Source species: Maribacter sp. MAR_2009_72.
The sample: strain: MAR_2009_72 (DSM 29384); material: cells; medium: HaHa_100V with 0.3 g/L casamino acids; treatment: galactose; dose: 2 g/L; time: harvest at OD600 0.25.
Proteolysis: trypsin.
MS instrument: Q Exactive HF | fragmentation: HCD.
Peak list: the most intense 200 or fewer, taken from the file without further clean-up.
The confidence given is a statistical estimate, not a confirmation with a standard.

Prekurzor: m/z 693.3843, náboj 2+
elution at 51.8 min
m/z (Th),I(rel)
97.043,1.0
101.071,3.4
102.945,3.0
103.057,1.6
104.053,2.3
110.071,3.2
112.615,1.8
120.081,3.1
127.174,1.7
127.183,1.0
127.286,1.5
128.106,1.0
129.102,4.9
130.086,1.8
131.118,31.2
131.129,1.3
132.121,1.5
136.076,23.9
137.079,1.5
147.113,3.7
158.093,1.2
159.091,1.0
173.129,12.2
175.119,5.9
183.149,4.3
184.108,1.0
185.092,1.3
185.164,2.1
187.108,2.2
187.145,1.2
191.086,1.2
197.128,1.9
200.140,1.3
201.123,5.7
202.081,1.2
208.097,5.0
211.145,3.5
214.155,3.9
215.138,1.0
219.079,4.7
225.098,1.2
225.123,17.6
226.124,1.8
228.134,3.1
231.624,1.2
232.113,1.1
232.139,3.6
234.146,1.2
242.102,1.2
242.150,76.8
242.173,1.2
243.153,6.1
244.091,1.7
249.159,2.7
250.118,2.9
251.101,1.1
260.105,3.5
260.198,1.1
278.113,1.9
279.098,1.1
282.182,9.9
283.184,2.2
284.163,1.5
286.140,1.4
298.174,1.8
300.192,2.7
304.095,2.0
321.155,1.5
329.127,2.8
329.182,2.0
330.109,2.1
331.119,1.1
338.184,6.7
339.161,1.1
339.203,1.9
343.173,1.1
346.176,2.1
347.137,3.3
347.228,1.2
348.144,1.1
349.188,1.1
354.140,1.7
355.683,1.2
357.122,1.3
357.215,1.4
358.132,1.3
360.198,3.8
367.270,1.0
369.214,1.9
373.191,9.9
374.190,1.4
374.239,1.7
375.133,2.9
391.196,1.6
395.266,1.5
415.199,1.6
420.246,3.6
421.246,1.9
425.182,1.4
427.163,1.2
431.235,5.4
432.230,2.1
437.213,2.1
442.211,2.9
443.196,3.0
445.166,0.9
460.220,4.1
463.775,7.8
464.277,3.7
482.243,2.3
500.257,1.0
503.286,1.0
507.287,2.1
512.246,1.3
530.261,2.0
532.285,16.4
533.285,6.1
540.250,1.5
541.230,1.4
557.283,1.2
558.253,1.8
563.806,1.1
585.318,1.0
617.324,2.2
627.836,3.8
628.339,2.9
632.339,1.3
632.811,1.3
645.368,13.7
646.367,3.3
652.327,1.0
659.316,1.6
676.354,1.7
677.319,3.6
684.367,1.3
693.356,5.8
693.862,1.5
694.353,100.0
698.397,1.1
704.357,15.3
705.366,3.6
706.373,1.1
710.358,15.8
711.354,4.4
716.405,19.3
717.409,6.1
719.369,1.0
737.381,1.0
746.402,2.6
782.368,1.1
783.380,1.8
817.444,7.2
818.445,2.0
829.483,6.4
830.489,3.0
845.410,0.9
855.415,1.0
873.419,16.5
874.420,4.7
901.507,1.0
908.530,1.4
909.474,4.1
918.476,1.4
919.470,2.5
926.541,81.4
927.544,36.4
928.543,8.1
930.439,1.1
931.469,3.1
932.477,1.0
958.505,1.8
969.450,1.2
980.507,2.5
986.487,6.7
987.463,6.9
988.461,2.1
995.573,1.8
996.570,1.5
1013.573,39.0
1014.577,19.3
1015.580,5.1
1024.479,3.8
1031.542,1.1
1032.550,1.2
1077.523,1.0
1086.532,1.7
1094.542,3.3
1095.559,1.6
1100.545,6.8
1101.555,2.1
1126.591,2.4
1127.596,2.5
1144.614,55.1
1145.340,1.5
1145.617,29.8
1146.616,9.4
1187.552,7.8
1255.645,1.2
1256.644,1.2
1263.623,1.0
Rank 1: LQMSPLALTAQGR
Chance of being right: 99%
Elemental formula: C59H104N18O18S
Theoretical neutral mass: 1384.7497 Da
Precursor neutral mass: 1384.754 Da
Annotation: y(9) at 926.54, b(2) at 242.15, y(11) at 1144.61, y(10) at 1013.57, y(9) isotope at 927.54, y(11) isotope at 1145.62, y(7) at 716.41, y(10) isotope at 1014.58, b(2)-17 at 225.12, y(5) at 532.29, y(6) at 645.37, internal-PLA at 282.18, b(3) at 373.19, y(11) 2nd isotope at 1146.62, y(9) 2nd isotope at 928.54, y(9)^2+ at 463.78, y(8) at 829.48, y(7) isotope at 717.41, y(5) isotope at 533.29, b(2) isotope at 243.15, y(1) at 175.12, y(4) at 431.24, y(10) 2nd isotope at 1015.58, internal-MS at 219.08, internal-PL-28 at 183.15, b(4) at 460.22, a(2) at 214.16, y(12)-18^2+ at 627.84, y(3) at 360.20, y(9)^2+ isotope at 464.28, y(2) at 232.14, internal-QM at 260.11, internal-PL at 211.15, imm(Q) at 101.07, internal-QMS at 347.14, y(6) isotope at 646.37, y(8) isotope at 830.49, b(4)-17 at 443.20, b(4)-18 at 442.21, y(12)-18^2+ isotope at 628.34, internal-QMS-18 at 329.13, y(11)-17 at 1127.60, imm(M) at 104.05, internal-PLA isotope at 283.18, y(10)^2+ at 507.29, a(4) at 432.23, internal-SPLA at 369.21, internal-LT-18 at 197.13, internal-SPL at 298.17, b(2)-17 isotope at 226.12, b(5)-17 at 540.25, internal-PLAL at 395.27, internal-ALTA at 357.22, y(9)-18 at 908.53, internal-SP at 185.09, y(1)-17 at 158.09, internal-MS-28 at 191.09, y(12)-17 at 1255.65, internal-LT-28 at 187.15, y(12)-17 isotope at 1256.64, y(11)-18^2+ at 563.81, internal-QM-28 at 232.11, y(3)-17 at 343.17, y(7)-18 at 698.40, internal-LT at 215.14
Likely interfering peptide: RPNNLDYINYISNENIK, 3+, precursor 694.02. Ions: y(1) at 147.11, y(2) at 260.20, y(3) at 374.24, b(4) at 482.24, y(4) at 503.29, y(5) at 617.32, y(6) at 704.36, b(6) at 710.36, y(7) at 817.44, b(7) at 873.42, y(8) at 980.51, y(9) at 1094.54, b(9) at 1100.55